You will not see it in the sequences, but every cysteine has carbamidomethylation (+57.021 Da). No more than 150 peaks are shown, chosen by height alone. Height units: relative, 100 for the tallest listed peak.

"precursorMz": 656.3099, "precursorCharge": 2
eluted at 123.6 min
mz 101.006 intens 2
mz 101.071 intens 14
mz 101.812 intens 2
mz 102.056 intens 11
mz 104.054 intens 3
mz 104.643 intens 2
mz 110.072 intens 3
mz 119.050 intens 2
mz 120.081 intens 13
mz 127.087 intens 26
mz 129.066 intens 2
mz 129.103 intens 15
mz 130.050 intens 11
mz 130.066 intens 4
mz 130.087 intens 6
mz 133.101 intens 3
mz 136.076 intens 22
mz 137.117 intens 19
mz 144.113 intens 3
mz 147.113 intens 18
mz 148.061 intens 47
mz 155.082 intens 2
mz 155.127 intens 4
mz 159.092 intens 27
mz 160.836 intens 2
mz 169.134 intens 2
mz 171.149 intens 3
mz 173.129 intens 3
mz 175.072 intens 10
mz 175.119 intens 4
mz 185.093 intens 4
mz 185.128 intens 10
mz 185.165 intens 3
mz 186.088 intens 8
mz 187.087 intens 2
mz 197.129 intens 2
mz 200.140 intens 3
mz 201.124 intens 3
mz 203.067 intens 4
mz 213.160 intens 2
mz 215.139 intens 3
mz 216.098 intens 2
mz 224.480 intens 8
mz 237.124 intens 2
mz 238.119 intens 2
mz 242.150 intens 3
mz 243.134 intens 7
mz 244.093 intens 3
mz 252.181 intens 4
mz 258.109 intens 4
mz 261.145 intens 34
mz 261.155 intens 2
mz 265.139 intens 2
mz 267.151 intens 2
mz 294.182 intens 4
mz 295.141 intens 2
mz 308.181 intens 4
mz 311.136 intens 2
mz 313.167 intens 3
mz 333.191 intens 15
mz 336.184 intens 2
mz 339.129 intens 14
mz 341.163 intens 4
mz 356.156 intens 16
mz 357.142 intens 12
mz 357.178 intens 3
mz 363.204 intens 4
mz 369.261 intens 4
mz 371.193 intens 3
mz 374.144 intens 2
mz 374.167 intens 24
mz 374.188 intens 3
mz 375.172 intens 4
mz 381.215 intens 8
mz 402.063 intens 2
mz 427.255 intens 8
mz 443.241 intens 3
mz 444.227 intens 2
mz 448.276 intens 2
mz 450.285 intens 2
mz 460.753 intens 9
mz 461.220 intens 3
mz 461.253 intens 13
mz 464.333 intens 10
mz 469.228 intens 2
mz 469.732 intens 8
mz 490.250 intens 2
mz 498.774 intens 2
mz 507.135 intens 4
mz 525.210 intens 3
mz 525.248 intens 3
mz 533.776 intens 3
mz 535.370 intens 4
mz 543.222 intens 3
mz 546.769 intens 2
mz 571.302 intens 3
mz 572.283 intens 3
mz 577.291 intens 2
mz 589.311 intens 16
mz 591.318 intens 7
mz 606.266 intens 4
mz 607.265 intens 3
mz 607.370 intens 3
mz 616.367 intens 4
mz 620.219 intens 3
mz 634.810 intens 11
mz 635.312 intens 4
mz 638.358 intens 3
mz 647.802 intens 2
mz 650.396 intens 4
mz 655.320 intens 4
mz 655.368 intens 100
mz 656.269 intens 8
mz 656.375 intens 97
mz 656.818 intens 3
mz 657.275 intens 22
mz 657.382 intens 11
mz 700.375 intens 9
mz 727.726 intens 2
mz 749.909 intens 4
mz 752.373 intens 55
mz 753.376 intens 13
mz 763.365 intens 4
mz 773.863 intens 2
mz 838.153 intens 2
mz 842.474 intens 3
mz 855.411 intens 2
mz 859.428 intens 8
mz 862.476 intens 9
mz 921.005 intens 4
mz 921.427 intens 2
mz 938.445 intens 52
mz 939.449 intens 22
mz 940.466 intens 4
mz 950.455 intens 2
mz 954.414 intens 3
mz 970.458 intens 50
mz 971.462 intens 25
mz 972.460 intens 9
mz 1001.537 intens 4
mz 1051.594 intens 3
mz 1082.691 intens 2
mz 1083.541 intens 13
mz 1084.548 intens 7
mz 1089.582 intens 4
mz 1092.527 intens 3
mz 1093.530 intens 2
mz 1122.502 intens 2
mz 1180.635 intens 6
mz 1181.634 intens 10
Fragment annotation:
  101.071 imm Q
  129.103 y1-H2O
  130.087 y1-NH3
  136.076 imm Y
  147.113 y1
  159.092 imm W
  333.191 y2
  356.156 b3-H2O
  357.142 b3-NH3
  374.167 b3
  375.172 b3 M+1
  443.241 y3-H2O
  444.227 y3-NH3
  461.220 y6-NH3 2+
  461.253 y3
  469.732 y6 2+
  533.776 y7 2+
  543.222 b4-NH3
  571.302 y4-H2O
  572.283 y4-NH3
  577.291 y8 2+
  589.311 y4
  606.266 int(WYQQ)
  607.265 int(WYQQ) M+1
  647.802 precursor-NH3 2+
  752.373 y5
  753.376 y5 M+1
  921.427 y6-NH3
  938.445 y6
  939.449 y6 M+1
Putative IDs:
* [Carbamyl]-DSKWYQQWK, probability 90%
* DSK[Carbamyl]WYQQWK, probability 5%
Too few site-determining ions to place the modification firmly.
Formula: C61H82N16O17 | Share of listed intensity explained: 30% | Bond coverage: 8 of 8 | Protein match: Mitochondrial import inner membrane translocase subunit TIM44 (TIMM44, O43615) | Position in protein: 238-246 | Species: Homo sapiens

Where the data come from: Organism(s): Homo sapiens. Proteins were subjected to digestion with trypsin. Fragmentation | HCD.